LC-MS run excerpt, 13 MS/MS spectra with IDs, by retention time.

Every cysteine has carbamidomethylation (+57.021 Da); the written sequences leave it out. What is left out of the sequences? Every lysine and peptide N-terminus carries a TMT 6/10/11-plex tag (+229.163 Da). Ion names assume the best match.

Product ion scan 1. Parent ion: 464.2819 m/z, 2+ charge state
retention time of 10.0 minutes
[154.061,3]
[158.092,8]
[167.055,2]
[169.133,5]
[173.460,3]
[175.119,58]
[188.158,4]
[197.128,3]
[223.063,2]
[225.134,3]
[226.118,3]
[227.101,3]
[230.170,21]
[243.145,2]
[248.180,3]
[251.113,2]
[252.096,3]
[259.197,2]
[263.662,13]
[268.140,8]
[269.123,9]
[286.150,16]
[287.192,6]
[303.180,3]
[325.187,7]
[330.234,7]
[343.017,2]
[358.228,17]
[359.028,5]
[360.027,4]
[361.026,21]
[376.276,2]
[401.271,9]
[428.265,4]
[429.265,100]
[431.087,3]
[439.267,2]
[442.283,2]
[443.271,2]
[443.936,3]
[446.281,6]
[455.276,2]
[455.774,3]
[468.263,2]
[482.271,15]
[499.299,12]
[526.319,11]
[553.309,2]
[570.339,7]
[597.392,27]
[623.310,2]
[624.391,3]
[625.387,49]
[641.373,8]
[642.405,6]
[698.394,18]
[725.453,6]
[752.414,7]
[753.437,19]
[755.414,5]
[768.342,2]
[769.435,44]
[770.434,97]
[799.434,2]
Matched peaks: 158.092 (y1-NH3), 169.133 (int(PV-CO)), 175.119 (y1), 197.128 (int(PV)), 230.170 (whole tag), 259.197 (a1), 286.150 (y2-NH3), 287.192 (b1), 303.180 (y2), 325.187 (int(PVQ)), 330.234 (a2), 358.228 (b2), 401.271 (a3), 429.265 (b3), 455.276 (precursor-H2O²⁺), 455.774 (precursor-NH3²⁺), 482.271 (y4-NH3), 499.299 (y4), 526.319 (b4), 553.309 (y5-NH3), 570.339 (y5), 597.392 (a5), 625.387 (b5), 641.373 (y6)
Ranked matches:
1. GAAPVQR: 0.99

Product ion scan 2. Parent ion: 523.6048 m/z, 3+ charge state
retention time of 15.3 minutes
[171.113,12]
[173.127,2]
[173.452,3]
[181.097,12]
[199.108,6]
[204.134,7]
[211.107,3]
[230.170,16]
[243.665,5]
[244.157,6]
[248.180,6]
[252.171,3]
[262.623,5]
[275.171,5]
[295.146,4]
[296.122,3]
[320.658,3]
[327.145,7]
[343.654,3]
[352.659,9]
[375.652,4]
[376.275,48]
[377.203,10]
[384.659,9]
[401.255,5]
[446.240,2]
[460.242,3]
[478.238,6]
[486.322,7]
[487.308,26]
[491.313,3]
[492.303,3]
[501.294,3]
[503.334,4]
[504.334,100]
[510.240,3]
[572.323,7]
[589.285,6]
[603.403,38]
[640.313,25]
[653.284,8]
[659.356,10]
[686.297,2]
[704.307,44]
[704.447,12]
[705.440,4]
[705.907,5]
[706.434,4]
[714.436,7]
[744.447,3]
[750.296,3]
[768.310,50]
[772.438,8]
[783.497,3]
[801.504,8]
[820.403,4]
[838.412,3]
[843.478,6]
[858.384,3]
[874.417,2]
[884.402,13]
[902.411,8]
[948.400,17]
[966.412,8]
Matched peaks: 171.113 (int(PT-CO)), 181.097 (int(PT-H2O)), 199.108 (int(PT)), 230.170 (whole tag), 244.157 (y2-NH3²⁺), 376.275 (y1), 377.203 (b1), 401.255 (y5²⁺), 460.242 (b2-CH4SO), 486.322 (y2-H2O), 487.308 (y2-NH3), 504.334 (y2), 589.285 (b3-CH4SO), 603.403 (y3), 653.284 (b3), 704.447 (y4), 750.296 (b4-H2O), 768.310 (b4), 783.497 (y5-H2O), 801.504 (y5), 902.411 (b6-CH4SO), 948.400 (b6-H2O), 966.412 (b6)
Ranked matches:
1. M[Oxidation]M[Oxidation]EDPTVQK: 0.99

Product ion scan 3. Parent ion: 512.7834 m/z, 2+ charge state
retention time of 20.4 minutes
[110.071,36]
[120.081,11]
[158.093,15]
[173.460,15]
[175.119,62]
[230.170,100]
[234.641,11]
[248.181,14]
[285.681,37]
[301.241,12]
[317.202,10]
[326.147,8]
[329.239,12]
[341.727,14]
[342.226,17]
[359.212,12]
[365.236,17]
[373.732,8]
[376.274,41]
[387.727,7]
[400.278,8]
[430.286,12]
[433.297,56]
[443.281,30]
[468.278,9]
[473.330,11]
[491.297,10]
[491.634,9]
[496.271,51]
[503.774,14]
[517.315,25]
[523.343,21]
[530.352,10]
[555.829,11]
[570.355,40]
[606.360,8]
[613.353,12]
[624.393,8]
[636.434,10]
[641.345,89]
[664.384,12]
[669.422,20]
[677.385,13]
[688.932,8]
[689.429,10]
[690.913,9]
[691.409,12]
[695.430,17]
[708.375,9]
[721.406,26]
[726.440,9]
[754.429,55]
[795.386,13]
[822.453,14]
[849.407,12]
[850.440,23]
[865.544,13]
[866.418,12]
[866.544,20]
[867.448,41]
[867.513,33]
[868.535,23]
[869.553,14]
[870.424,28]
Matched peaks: 120.081 (imm F), 158.093 (y1-NH3), 175.119 (y1), 230.170 (whole tag), 317.202 (b1), 430.286 (b2), 503.774 (precursor-H2O²⁺), 517.315 (b3), 664.384 (b4), 708.375 (y6), 721.406 (b5), 822.453 (a6), 850.440 (b6)
Ranked matches:
1. SLSFGER: 0.98

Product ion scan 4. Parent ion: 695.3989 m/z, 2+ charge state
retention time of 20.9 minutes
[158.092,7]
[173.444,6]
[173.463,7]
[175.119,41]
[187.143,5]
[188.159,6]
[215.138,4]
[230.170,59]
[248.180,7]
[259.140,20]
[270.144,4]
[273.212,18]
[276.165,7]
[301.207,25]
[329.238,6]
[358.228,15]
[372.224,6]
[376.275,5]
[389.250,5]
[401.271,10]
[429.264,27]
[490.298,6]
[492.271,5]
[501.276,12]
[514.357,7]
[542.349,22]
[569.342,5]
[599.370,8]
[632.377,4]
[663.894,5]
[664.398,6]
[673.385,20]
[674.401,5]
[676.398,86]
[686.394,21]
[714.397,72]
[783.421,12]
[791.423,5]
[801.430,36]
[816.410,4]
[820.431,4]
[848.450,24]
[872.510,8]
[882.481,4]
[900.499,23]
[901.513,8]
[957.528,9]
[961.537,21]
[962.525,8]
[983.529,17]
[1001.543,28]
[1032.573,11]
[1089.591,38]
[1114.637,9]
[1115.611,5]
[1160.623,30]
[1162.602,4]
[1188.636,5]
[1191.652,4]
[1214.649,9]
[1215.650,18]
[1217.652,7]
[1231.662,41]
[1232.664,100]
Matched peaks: 158.092 (y1-NH3), 175.119 (y1), 187.143 (int(TI-CO)), 215.138 (int(TI)), 230.170 (whole tag), 259.140 (y2-NH3), 273.212 (a1), 276.165 (y2), 301.207 (b1), 358.228 (b2), 372.224 (y3-NH3), 389.250 (y3), 401.271 (a3), 429.264 (b3), 490.298 (y4), 514.357 (a4), 542.349 (b4), 599.370 (b5), 676.398 (y6), 686.394 (precursor-H2O²⁺), 714.397 (b6), 783.421 (b7-H2O), 791.423 (y7), 801.430 (b7), 848.450 (y8), 882.481 (b8-H2O), 900.499 (b8), 961.537 (y9), 983.529 (b9-H2O), 1001.543 (b9), 1032.573 (y10), 1089.591 (y11), 1114.637 (b10)
Ranked matches:
1. AGALGDSVTITR: 0.99

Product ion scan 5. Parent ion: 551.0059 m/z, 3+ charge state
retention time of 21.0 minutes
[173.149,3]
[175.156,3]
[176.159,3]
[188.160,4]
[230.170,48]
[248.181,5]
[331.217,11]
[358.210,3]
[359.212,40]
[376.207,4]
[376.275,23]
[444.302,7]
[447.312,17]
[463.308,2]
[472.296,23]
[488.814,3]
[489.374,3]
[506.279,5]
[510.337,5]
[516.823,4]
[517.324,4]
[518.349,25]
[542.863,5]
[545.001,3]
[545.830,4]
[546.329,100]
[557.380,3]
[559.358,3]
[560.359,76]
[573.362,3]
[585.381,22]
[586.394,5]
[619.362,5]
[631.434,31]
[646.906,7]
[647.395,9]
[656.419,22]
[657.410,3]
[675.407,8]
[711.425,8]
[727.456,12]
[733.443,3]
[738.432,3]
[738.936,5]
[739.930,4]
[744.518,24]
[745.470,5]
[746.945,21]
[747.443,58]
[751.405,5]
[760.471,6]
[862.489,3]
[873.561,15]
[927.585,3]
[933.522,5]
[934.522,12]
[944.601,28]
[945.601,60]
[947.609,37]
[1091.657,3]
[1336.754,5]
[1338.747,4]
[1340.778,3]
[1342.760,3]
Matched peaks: 230.170 (whole tag), 331.217 (a1), 359.212 (b1), 376.275 (y1), 463.308 (y2), 488.814 (b4²⁺), 506.279 (b2), 516.823 (y5²⁺), 517.324 (y5²⁺ isotope), 545.001 (precursor-H2O³⁺), 546.329 (b5²⁺), 560.359 (y3), 573.362 (y6²⁺), 619.362 (b3), 646.906 (y7²⁺), 733.443 (int(FLKD)), 1091.657 (b5)
Ranked matches:
1. EFLKDPSK: 0.99

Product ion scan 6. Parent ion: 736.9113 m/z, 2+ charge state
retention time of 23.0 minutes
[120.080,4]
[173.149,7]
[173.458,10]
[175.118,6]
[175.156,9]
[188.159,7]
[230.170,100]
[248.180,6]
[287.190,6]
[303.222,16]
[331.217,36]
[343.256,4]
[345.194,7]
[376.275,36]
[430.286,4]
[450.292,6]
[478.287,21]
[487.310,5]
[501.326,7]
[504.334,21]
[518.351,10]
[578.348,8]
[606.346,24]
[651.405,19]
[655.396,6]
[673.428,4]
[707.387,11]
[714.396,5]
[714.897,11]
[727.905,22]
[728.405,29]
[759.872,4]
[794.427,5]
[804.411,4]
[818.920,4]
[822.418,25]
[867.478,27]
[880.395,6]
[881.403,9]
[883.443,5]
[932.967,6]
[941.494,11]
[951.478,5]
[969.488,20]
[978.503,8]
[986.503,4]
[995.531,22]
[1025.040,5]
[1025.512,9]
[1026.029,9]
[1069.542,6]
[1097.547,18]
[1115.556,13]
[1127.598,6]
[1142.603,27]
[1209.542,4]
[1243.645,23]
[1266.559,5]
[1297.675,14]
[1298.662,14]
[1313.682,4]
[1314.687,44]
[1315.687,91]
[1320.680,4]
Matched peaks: 120.080 (imm F), 230.170 (whole tag), 303.222 (a1), 331.217 (b1), 376.275 (y1), 450.292 (a2), 478.287 (b2), 487.310 (y2-NH3), 504.334 (y2), 578.348 (a3), 606.346 (b3), 651.405 (y3), 727.905 (precursor-H2O²⁺), 728.405 (precursor-NH3²⁺), 794.427 (a5), 804.411 (b5-H2O), 822.418 (b5), 867.478 (y5), 941.494 (a6), 951.478 (b6-H2O), 969.488 (b6), 978.503 (y6-NH3), 995.531 (y6), 1097.547 (b7), 1142.603 (y7)
Ranked matches:
1. TFQESFQK: 0.99

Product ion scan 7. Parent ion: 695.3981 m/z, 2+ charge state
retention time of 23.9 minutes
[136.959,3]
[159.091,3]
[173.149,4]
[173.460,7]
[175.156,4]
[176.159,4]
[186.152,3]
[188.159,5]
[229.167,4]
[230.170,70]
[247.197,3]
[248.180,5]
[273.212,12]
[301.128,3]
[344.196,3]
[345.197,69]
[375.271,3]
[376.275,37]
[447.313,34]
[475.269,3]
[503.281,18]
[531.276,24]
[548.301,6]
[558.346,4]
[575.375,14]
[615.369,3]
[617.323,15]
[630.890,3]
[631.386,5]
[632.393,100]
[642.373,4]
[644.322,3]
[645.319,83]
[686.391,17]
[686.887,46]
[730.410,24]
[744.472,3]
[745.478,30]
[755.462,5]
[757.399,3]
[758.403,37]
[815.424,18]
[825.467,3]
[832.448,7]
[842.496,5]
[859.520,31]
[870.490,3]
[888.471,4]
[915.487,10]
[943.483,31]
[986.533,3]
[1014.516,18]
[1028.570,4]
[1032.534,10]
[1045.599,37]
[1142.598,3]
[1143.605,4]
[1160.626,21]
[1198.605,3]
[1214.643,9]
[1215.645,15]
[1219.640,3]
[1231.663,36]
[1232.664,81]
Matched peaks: 159.091 (imm W), 230.170 (whole tag), 301.128 (int(WN)), 345.197 (b1), 376.275 (y1), 447.313 (y2), 503.281 (a2), 531.276 (b2), 558.346 (y3-NH3), 575.375 (y3), 615.369 (y4-NH3), 617.323 (a3), 632.393 (y4), 645.319 (b3), 686.391 (precursor-H2O²⁺), 686.887 (precursor-NH3²⁺), 730.410 (a4), 745.478 (y5), 758.403 (b4), 815.424 (b5), 842.496 (y6-NH3), 859.520 (y6), 915.487 (a6), 943.483 (b6), 1014.516 (b7), 1028.570 (y7-NH3), 1045.599 (y7)
Ranked matches:
1. DWNIGQAK: 0.99

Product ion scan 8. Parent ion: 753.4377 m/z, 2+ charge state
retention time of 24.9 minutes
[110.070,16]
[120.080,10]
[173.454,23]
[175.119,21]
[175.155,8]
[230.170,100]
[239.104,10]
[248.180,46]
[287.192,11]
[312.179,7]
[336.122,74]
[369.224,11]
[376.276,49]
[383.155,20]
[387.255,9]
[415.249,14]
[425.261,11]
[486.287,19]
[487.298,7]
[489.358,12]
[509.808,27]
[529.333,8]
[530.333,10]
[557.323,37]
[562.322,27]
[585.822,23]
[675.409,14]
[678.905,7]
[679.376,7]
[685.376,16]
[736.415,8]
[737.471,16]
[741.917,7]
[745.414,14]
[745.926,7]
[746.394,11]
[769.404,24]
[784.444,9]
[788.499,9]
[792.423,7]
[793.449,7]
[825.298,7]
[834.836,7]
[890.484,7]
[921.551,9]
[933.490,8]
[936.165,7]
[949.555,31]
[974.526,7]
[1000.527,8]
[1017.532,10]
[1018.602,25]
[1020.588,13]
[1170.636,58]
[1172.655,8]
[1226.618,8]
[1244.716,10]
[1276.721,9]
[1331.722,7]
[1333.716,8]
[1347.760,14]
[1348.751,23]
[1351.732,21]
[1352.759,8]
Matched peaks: 120.080 (imm F), 230.170 (whole tag), 287.192 (b1), 376.276 (y1), 387.255 (a2), 415.249 (b2), 486.287 (b3), 489.358 (y2), 529.333 (a4), 557.323 (b4), 737.471 (y4), 769.404 (b6), 949.555 (y6), 1017.532 (b8), 1020.588 (y7)
Ranked matches:
1. GQAAPDFTLK: 0.99

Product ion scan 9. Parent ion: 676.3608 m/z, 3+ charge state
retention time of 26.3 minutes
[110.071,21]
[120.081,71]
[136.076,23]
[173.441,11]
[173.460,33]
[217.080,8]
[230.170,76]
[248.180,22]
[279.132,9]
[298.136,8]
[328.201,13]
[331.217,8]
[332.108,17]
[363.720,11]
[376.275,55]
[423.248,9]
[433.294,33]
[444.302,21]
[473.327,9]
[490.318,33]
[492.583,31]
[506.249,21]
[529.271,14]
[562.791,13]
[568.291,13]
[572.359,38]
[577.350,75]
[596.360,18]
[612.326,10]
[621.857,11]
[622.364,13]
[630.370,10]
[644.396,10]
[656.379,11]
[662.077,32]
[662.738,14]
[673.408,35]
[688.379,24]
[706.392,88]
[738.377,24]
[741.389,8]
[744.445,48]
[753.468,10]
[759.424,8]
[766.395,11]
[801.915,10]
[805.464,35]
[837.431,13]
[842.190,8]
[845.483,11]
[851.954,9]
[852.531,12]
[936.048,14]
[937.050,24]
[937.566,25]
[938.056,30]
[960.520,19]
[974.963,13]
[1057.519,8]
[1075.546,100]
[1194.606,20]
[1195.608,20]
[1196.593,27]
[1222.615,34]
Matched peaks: 120.081 (imm F), 217.080 (int(TD)), 230.170 (whole tag), 331.217 (b1), 332.108 (int(TDD)), 376.275 (y1), 444.302 (b2), 490.318 (y2), 572.359 (b3), 577.350 (y3), 656.379 (b4-NH3), 673.408 (b4), 688.379 (y4-H2O), 706.392 (y4), 744.445 (b5), 805.464 (y5), 960.520 (b7), 1075.546 (b8), 1222.615 (b9)
Ranked matches:
1. TIQTATDDFVESNK: 0.99

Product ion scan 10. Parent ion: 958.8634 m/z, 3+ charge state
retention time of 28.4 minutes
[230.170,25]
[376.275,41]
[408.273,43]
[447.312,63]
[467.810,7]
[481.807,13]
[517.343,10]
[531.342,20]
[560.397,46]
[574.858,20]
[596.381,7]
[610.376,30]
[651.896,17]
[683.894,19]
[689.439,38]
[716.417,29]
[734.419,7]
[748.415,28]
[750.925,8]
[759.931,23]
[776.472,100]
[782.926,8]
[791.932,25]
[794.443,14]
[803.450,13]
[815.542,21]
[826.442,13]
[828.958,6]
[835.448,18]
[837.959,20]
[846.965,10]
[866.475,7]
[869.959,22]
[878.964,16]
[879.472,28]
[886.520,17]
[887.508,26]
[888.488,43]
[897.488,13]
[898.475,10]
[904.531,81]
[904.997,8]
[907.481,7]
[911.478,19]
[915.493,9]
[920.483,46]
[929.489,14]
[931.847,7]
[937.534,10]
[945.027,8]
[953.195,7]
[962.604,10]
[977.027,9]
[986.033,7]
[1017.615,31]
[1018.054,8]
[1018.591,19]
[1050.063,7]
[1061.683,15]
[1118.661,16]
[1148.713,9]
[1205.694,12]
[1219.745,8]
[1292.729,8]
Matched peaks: 230.170 (whole tag), 376.275 (y1), 408.273 (b3²⁺), 447.312 (y2), 481.807 (b4²⁺), 531.342 (b5²⁺), 560.397 (y3), 574.858 (b6²⁺), 610.376 (b7²⁺), 683.894 (b8²⁺), 689.439 (y4), 748.415 (b9²⁺), 776.472 (y5), 782.926 (b10-H2O²⁺), 791.932 (b10²⁺), 815.542 (b3), 826.442 (b11-H2O²⁺), 835.448 (b11²⁺), 869.959 (b12-H2O²⁺), 878.964 (b12²⁺), 879.472 (b12²⁺ isotope), 886.520 (y6-H2O), 887.508 (y6-NH3), 904.531 (y6), 920.483 (b13-H2O²⁺), 929.489 (b13²⁺), 937.534 (precursor-CH4SO³⁺), 953.195 (precursor-NH3³⁺), 962.604 (b4), 977.027 (b14-H2O²⁺), 986.033 (b14²⁺), 1017.615 (y7), 1050.063 (b15²⁺), 1061.683 (b5), 1118.661 (y8), 1148.713 (b6), 1205.694 (y9), 1219.745 (b7), 1292.729 (y10)
Ranked matches:
1. LKDFVSAM[Oxidation]ESSSTIQSEIAK: 0.99

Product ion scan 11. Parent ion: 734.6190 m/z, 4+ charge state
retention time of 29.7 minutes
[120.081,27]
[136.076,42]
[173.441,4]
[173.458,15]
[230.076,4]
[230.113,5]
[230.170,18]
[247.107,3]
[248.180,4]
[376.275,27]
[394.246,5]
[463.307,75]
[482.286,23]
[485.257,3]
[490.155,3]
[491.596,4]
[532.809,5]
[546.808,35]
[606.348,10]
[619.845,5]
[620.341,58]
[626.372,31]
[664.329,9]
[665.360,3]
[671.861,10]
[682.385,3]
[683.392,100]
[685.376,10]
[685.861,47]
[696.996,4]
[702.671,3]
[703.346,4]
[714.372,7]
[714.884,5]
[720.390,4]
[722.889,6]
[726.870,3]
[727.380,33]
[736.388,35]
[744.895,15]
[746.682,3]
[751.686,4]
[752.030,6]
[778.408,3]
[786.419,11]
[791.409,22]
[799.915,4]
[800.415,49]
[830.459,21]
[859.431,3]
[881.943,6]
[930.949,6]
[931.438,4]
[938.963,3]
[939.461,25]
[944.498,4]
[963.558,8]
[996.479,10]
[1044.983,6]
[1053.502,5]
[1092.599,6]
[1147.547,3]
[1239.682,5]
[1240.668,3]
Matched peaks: 120.081 (imm F), 136.076 (imm Y), 230.076 (int(ND)), 230.113 (int(TQ)), 230.170 (whole tag), 376.275 (y1), 463.307 (y2), 482.286 (b4²⁺), 546.808 (b5²⁺), 620.341 (b6²⁺), 626.372 (y3), 683.392 (y4), 685.861 (b7²⁺), 727.380 (b8-H2O²⁺), 736.388 (b8²⁺), 791.409 (b9-H2O²⁺), 800.415 (b9²⁺), 830.459 (y5), 881.943 (b10²⁺), 930.949 (b11-NH3²⁺), 939.461 (b11²⁺), 944.498 (y6), 963.558 (b4), 996.479 (b12²⁺), 1044.983 (b13-NH3²⁺), 1053.502 (b13²⁺), 1092.599 (b5), 1239.682 (b6)
Ranked matches:
1. KFNDEFMTQYDNNFGYSK: 0.99

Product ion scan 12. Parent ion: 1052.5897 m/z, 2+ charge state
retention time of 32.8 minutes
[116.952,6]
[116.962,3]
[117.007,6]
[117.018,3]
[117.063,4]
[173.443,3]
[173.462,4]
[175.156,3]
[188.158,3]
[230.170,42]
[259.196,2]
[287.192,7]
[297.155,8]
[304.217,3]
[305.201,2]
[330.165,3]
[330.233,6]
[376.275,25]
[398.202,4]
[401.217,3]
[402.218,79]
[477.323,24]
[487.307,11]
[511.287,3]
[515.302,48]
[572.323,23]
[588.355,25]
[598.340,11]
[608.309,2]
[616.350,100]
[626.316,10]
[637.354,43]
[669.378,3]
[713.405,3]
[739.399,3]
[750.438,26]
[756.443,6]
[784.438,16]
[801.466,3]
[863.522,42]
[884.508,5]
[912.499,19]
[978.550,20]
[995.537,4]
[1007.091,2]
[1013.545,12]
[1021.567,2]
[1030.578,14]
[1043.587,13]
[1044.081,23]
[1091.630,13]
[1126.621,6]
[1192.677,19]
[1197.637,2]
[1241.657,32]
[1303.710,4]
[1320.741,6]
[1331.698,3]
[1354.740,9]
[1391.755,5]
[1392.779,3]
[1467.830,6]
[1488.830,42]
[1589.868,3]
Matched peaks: 230.170 (whole tag), 259.196 (a1), 287.192 (b1), 297.155 (int(PAQ)), 330.165 (int(DLT)), 376.275 (y1), 398.202 (int(TPAQ)), 402.218 (b2), 477.323 (y2), 487.307 (a3), 511.287 (int(PAQTL)), 515.302 (b3), 588.355 (a4), 598.340 (b4-H2O), 616.350 (b4), 626.316 (int(PAQTLD)), 637.354 (y3), 713.405 (b5), 750.438 (y4), 756.443 (a6), 784.438 (b6), 863.522 (y5), 884.508 (a7), 912.499 (b7), 978.550 (y6), 995.537 (b8-H2O), 1013.545 (b8), 1043.587 (precursor-H2O²⁺), 1044.081 (precursor-NH3²⁺), 1091.630 (y7), 1126.621 (b9), 1192.677 (y8), 1241.657 (b10), 1303.710 (y9-NH3), 1320.741 (y9), 1354.740 (b11), 1467.830 (b12), 1488.830 (y11), 1589.868 (y12)
Ranked matches:
1. GDLTPAQTLDLLCTK: 0.99

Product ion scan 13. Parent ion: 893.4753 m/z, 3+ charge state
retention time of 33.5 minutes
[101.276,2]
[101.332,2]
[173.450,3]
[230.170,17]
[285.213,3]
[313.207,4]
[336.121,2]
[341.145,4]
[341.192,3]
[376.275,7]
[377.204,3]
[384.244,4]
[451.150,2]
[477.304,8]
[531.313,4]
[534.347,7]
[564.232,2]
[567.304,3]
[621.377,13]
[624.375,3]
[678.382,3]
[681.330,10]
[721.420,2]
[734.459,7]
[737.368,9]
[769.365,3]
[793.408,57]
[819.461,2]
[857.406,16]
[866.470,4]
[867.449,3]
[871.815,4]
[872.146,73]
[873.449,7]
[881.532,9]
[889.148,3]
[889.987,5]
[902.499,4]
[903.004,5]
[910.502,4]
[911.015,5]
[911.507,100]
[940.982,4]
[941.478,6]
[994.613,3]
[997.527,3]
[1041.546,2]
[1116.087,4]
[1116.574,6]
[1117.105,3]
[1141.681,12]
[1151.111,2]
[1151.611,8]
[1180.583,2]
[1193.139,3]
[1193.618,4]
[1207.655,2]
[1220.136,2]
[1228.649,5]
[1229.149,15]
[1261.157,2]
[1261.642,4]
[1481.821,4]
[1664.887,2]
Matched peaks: 230.170 (whole tag), 341.145 (int(PQD)), 341.192 (int(PSR)), 376.275 (y1), 377.204 (b1), 384.244 (b2-CH4SO), 531.313 (b3-CH4SO), 534.347 (y3), 621.377 (y4), 678.382 (b4-CH4SO), 681.330 (int(PSRPQD)), 734.459 (y5), 769.365 (b11²⁺), 793.408 (b5-CH4SO), 819.461 (y12²⁺), 857.406 (b5), 872.146 (precursor-CH4SO³⁺), 881.532 (y6), 902.499 (y14-H2O²⁺), 903.004 (y14-NH3²⁺), 911.507 (y14²⁺), 994.613 (y7), 1116.087 (y17²⁺), 1141.681 (y8), 1151.611 (y18²⁺), 1481.821 (y11)
Ranked matches:
1. M[Oxidation]AFFDPSRPQDFLFISGTK: 0.99

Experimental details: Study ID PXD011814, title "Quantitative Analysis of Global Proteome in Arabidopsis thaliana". The sample was sourced from Arabidopsis thaliana. Quantitative proteomics of Arabidopsis thaliana seedlings comparing the gr1 mutant with wild type. Samples were TMT 6-plex labelled, pooled and fractionated by high pH reverse-phase HPLC, so each run is one fraction of the mixed sample. The sample: material: seedling. Protease used: trypsin. Spectra were acquired by HCD fragmentation; the instrument was Q Exactive.